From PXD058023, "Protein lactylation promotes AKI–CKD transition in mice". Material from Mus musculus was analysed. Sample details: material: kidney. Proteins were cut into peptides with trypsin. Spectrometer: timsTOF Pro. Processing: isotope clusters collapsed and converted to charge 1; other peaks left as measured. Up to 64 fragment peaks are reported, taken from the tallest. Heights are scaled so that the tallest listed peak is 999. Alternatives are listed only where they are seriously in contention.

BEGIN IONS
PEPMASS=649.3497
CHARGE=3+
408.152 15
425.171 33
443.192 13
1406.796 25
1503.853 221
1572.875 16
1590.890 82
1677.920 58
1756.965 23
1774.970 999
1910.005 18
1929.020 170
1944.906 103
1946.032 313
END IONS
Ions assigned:
1406.796  y_13
1503.853  y_14 +P
1590.890  y_15 +S
1677.920  y_16 +S
1774.970  y_17 +P
443.192  b_5
1572.875  y_15-18
1756.965  y_17-18
1946.032  p
Assignment: GNPSSPPVVDTAHGK[+86.0368]VLGK
Confidence: 40%
Neutral mass: 1945.027 Da